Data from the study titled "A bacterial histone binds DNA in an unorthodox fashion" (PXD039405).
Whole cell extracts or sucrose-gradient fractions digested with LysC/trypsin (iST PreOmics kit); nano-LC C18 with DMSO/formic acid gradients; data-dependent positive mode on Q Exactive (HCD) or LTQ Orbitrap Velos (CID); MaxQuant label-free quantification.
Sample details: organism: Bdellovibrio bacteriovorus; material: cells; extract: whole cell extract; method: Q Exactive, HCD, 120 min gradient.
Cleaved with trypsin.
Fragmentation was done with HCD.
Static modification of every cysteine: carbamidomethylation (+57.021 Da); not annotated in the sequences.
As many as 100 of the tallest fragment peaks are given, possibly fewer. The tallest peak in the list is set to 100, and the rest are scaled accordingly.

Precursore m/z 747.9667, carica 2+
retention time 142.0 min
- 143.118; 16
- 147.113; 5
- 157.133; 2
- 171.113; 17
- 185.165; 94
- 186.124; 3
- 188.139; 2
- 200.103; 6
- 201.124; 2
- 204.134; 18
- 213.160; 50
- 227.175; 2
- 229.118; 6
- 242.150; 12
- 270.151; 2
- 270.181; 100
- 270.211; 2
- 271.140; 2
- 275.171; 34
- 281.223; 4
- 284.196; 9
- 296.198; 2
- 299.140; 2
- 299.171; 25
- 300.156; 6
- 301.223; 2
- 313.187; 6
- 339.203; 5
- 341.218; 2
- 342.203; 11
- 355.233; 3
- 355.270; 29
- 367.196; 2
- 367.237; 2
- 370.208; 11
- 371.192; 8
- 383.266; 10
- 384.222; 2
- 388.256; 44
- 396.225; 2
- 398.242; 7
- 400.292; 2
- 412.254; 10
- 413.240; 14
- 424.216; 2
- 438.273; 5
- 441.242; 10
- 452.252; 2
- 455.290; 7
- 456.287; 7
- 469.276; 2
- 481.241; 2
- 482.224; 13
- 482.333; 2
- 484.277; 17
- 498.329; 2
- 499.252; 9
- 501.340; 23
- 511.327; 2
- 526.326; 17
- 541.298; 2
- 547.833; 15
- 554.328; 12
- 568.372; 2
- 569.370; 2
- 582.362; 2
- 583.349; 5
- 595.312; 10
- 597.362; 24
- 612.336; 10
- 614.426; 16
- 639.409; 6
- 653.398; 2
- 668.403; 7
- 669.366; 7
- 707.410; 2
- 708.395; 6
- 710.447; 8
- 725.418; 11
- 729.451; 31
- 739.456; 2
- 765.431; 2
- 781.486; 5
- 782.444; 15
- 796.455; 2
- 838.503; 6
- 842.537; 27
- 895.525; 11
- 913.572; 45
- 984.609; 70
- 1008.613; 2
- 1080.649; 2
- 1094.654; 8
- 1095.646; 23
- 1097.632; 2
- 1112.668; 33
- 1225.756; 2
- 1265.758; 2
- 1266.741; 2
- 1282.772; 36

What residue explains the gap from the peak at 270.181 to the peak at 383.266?
The interval measures 113.085 and matches leucine or isoleucine (L/I), residue mass 113.084.

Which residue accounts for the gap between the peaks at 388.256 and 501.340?
The distance between the peaks is 113.084, which fits the residue mass of leucine or isoleucine (L/I), 113.084.

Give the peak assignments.
147.113: y1+ +K; 204.134: y2+ +G; 275.171: y3+ +A; 388.256: y4+ +L; 501.340: y5+ +I; 614.426: y6+ +I; 729.451: y7+ +D; 842.537: y8+ +L; 913.572: y9+ +A; 984.609: y10+ +A; 1112.668: y11+ +Q; 1225.756: y12+ +L; 1282.772: y13+ +G; 213.160: b2+ +VI; 270.181: b3+ +G; 383.266: b4+ +L; 511.327: b5+ +Q; 582.362: b6+ +A; 653.398: b7+ +A; 186.124: y2-H2O+; 1094.654: y11-H2O+; 1095.646: y11-NH3+; 547.833: y11-H2O++; 1265.758: y13-NH3+; 185.165: a2+; 355.270: a4+; 739.456: prec-NH3++; 143.118: IG-CO internal; 171.113: IG internal; 200.103: QA internal; 201.124: LD-CO internal; 227.175: II internal; 229.118: LD internal; 242.150: LQ internal; 271.140: QAA internal; 284.196: IGL internal; 299.171: GLQ internal; 300.156: ALD internal; 313.187: LQA internal; 342.203: LDI internal; 355.233: ILAG internal; 370.208: GLQA internal; 371.192: AALD internal; 384.222: LQAA internal; 412.254: IGLQ internal; 413.240: ALDI internal; 455.290: LDII internal

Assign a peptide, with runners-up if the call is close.
VIGLQAALDIILAGK [secure]

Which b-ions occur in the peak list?
b2, b3, b4, b5, b6 and b7.